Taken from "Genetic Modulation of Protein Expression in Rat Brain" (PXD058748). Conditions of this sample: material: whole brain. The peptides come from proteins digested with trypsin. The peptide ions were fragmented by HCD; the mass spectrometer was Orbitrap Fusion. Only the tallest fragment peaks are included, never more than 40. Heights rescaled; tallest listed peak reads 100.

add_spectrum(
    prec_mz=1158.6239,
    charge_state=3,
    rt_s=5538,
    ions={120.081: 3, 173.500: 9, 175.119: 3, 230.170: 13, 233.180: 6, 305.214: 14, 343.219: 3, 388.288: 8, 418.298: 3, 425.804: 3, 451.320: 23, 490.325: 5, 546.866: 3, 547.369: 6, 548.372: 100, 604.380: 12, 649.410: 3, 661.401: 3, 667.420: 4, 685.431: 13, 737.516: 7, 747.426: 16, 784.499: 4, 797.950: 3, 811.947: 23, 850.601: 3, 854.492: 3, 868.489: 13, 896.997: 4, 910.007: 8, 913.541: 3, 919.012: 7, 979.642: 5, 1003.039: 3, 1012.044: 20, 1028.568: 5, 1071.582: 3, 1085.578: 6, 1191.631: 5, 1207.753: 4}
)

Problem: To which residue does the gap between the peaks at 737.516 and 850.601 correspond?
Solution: With a residue mass of 113.084, leucine or isoleucine (L/I) matches the gap of 113.085.

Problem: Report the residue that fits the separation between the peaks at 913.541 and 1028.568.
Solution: Gap 115.027: aspartate (D), residue mass 115.027.

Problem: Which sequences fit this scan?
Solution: (+304.21)-K(+304.21)IEIDNGDELTADFLYDEVHPK(+304.21)
Probability correct: 0.99

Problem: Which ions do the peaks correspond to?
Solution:
| m/z | ion |
|---|---|
| 120.081 | F immonium |
| 305.214 | tag ion |
| 343.219 | y3++ |
| 425.804 | b2++ |
| 451.320 | y1 |
| 490.325 | b3++ |
| 546.866 | b4++ |
| 548.372 | y2 |
| 604.380 | b5++ |
| 661.401 | b6++ |
| 667.420 | y3-H2O |
| 685.431 | y3 |
| 737.516 | b1 |
| 747.426 | b8++ |
| 784.499 | y4 |
| 811.947 | b9++ |
| 850.601 | b2 |
| 868.489 | b10++ |
| 910.007 | b11-H2O++ |
| 913.541 | y5 |
| 919.012 | b11++ |
| 979.642 | b3 |
| 1003.039 | b13-H2O++ |
| 1012.044 | b13++ |
| 1028.568 | y6 |
| 1085.578 | b14++ |
| 1191.631 | y7 |
| 1207.753 | b5 |

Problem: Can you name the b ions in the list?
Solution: b1, b2, b3, b4, b5, b6, b8, b9, b10, b11, b13 and b14.

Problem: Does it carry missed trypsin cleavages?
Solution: The chain stayed uncut after K1, which makes 1.